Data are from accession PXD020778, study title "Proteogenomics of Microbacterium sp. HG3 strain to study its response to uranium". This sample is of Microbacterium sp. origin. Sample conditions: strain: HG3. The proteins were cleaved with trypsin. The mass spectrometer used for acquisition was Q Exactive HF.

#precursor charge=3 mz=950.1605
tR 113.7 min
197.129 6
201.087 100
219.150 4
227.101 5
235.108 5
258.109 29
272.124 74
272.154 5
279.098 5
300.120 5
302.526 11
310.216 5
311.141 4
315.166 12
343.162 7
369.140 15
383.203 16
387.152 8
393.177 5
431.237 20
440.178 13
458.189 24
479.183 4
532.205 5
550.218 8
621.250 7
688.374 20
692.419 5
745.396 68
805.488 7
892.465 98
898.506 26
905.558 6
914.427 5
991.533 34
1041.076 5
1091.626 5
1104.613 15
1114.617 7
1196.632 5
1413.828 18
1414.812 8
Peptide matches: {"AEAADYFGLDPERPVLLVFGGSLGAQR": "secure, 99%"}
PTMs: none | Formula: C129H198N34O39 | Theoretical neutral mass: 2847.4555 Da | Precursor error: +1.4 ppm | Intensity explained: 85% | Cleavages seen: 14 of 26 | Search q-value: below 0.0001 | Stretches of unproven order: A1-E2, G8-D10, P11-R13, P14-L16, G21-L23, G24-R27
Peak identities:
431.237: y4
688.374: y7
745.396: y8
892.465: y9
991.533: y10
1104.613: y11
1413.828: y14
898.506: y17++
1041.076: y20++
1114.617: y21++
201.087: b2
272.124: b3
343.162: b4
458.189: b5
621.250: b6
440.178: b5-H2O
315.166: a4
197.129: int. PV
227.101: int. PE
258.109: int. AAD
279.098: int. DY
311.141: int. YF
383.203: int. PER
387.152: int. EAAD